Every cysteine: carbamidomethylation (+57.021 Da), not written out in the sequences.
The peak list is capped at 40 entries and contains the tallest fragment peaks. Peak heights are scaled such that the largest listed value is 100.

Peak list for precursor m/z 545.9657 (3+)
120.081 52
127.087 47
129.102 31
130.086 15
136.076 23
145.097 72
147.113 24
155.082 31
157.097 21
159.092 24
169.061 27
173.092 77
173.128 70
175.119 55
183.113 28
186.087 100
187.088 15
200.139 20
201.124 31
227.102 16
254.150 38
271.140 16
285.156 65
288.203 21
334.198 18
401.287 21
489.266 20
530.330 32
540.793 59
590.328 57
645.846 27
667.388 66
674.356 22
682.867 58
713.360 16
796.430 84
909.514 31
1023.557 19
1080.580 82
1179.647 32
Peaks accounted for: {"175.119": "y1", "288.203": "y2", "401.287": "y3", "530.330": "y4", "667.388": "y5", "334.198": "y5²⁺", "796.430": "y6", "909.514": "y7", "1023.557": "y8", "1080.580": "y9", "540.793": "y9²⁺", "1179.647": "y10", "590.328": "y10²⁺", "682.867": "y12²⁺", "173.092": "b2", "645.846": "y11-NH3²⁺", "674.356": "y12-NH3²⁺", "155.082": "b2-H2O", "254.150": "b3-H2O", "145.097": "a2", "129.102": "VG-CO internal", "157.097": "VG internal", "173.128": "TV-CO internal", "183.113": "TV-H2O internal", "186.087": "GQ internal", "201.124": "TV internal", "271.140": "VGN internal", "285.156": "VGQ internal"}
Putative peptide: ATVGQVGNIEHEIIR - 99%
Molecular formula: C70H118N22O23 | Calculated monoisotopic mass: 1634.8740 Da | Precursor mass error: +0.8 ppm | Explained intensity: 81% | Bond coverage: 12 of 14 | Protein's organism: Myxococcus xanthus | Observed mass: 1634.875 Da | Order not shown by the fragments: A1-T2, G4-Q5

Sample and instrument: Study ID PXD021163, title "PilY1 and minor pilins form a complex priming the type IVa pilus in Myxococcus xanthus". Sample species: Myxococcus xanthus DK 1622. The protease used was trypsin. Instrument used: Q Exactive.